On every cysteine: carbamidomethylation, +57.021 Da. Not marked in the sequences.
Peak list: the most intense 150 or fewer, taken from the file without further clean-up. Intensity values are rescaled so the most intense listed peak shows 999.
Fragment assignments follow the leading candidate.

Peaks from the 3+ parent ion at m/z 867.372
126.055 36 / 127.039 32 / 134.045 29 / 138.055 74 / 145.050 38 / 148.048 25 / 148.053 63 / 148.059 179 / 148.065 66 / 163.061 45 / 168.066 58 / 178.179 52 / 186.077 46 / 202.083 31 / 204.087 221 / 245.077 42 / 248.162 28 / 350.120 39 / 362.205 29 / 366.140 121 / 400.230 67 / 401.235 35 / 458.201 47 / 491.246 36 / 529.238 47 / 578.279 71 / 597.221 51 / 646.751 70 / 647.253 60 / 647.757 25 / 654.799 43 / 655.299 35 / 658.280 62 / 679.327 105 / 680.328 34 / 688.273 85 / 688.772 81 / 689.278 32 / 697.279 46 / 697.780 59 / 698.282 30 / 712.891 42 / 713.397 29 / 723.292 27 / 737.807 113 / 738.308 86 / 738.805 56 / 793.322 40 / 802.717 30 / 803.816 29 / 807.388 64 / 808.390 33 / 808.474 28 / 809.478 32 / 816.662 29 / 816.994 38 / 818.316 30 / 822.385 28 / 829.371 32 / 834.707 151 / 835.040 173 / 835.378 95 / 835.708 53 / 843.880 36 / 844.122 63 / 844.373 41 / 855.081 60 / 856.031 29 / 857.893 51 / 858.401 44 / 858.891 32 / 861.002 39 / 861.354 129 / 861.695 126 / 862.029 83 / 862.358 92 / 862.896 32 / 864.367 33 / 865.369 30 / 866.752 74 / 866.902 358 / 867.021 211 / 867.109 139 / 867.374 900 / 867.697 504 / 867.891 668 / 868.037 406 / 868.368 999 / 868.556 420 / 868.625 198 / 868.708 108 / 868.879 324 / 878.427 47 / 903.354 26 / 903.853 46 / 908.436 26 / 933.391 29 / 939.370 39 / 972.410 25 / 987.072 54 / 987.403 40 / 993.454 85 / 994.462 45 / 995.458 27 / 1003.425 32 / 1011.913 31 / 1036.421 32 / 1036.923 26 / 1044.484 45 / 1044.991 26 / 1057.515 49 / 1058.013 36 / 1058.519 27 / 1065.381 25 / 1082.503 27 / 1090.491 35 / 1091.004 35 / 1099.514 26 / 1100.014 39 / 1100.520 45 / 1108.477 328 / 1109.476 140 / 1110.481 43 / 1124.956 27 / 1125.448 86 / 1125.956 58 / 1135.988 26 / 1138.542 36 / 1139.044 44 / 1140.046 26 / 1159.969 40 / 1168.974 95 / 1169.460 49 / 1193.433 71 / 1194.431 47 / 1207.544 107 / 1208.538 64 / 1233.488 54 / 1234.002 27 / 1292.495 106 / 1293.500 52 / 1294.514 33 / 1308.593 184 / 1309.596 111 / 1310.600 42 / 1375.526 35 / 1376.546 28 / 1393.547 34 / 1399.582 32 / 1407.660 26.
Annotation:
mz,ion
202.083,b2
248.162,y2
362.205,y3
458.201,b5
491.246,y4
529.238,b6
578.279,y5
654.799,y12²⁺
655.299,y12²⁺ M+1
658.280,b7
679.327,y6
680.328,y6 M+1
807.388,y7
808.390,y7 M+1
818.316,b8
861.354,parent-H2O³⁺
861.695,parent-H2O³⁺ M+1
862.029,parent-H2O³⁺ M+2
862.358,parent-H2O³⁺ M+3
867.374,parent³⁺
878.427,y8
993.454,y9
994.462,y9 M+1
995.458,y9 M+2
1036.421,y18²⁺
1036.923,y18²⁺ M+1
1065.381,b10
1108.477,y10
1109.476,y10 M+1
1110.481,y10 M+2
1135.988,y20²⁺
1193.433,b11
1194.431,b11 M+1
1207.544,y11
1208.538,y11 M+1
1292.495,b12
1293.500,b12 M+1
1294.514,b12 M+2
1308.593,y12
1309.596,y12 M+1
1310.600,y12 M+2
1375.526,b13-H2O
1376.546,b13-NH3
1393.547,b13
1407.660,y13
Peptide call: NSAGQAECSCQVTVDDAQTSENTK
Certainty: secure
Formula: C99H162N32O46S2
Calculated mass: 2599.0762 Da
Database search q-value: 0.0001
Residues whose order the peaks leave open: N1-S2, A3-G4, S9-C10, T23-K24

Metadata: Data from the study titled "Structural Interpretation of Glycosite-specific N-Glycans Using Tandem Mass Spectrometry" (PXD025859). Sample conditions: organism: Mus musculus; material: brain; treatment: hexosaminidase. The digesting enzyme was trypsin. Data were collected with HCD fragmentation on Orbitrap Fusion Lumos.